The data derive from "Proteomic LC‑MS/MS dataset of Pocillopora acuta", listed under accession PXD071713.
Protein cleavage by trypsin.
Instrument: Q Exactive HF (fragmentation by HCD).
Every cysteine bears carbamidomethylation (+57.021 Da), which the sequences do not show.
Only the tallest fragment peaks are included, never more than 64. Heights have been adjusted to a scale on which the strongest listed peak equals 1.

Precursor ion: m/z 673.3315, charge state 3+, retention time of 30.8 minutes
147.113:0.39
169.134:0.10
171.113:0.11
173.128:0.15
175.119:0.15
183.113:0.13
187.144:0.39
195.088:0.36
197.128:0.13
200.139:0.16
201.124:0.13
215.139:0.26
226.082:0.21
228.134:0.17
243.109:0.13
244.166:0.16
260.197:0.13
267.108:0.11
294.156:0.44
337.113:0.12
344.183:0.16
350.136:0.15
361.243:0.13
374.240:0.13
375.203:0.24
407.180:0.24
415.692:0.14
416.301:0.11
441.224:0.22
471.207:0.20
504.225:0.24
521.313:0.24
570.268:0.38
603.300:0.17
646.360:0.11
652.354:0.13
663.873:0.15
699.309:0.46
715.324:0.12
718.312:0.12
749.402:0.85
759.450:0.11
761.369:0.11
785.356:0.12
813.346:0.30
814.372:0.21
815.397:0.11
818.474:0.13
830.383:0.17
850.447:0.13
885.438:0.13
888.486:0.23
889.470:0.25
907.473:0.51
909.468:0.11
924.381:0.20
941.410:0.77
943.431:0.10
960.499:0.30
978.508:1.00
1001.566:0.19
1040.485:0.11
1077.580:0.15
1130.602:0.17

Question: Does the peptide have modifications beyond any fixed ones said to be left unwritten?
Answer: The answer is no.

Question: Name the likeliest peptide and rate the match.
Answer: GHVFEENQVAGTPMFQVK
Confidence in the match: 99%

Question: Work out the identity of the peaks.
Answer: 147.113 y1 | 374.240 y3 | 521.313 y4 | 652.354 y5 | 749.402 y6 | 375.203 y6++ | 850.447 y7 | 907.473 y8 | 978.508 y9 | 1077.580 y10 | 195.088 b2 | 294.156 b3 | 441.224 b4 | 570.268 b5 | 699.309 b6 | 813.346 b7 | 407.180 b7++ | 941.410 b8 | 471.207 b8++ | 1040.485 b9 | 889.470 y8-H2O | 960.499 y9-H2O | 924.381 b8-NH3 | 814.372 b15-NH3++ | 785.356 a7 | 171.113 VA internal | 200.139 QV-CO internal | 228.134 QV internal | 243.109 NQ internal | 504.225 PMFQ internal | 603.300 PMFQV internal